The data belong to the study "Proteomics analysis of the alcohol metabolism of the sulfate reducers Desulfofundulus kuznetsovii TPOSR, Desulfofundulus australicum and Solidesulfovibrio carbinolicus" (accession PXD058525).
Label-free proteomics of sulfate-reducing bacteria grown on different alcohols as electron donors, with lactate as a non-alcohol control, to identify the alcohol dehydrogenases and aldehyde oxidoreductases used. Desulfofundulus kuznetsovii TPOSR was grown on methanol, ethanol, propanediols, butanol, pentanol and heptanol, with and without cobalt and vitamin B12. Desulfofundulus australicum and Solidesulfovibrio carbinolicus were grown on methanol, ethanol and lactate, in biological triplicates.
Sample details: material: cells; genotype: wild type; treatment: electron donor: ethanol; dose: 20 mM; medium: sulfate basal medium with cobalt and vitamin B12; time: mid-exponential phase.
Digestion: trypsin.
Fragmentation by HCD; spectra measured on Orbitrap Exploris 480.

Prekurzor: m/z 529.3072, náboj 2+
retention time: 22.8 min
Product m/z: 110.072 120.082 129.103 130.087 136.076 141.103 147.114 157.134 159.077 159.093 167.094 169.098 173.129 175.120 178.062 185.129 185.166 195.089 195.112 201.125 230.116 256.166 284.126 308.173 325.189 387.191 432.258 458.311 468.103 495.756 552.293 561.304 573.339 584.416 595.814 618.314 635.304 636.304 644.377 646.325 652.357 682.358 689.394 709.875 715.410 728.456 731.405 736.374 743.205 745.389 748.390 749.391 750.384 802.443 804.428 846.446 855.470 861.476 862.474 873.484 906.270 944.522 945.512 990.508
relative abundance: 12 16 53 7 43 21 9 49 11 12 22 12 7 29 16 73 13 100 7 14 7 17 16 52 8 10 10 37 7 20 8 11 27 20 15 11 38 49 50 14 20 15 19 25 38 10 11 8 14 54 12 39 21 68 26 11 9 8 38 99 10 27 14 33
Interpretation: LAASAADGLLR (very strong, 99%)
Modified residues: none
Formula: C45H80N14O15
Precursor error: +6.7 ppm
Matched intensity: 34%
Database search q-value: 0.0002
Annotation: 873.48 [y_9]; 185.13 [b_2]; 802.44 [y_8]; 644.38 [y_6]; 157.13 [a_2]; 715.41 [y_7]; 458.31 [y_4]; 175.12 [y_1]; 573.34 [y_5]; 944.52 [y_10]; 256.17 [b_3]; 855.47 [y_9-H2O]; 325.19 [b_4-H2O]; 230.12 [AAS internal]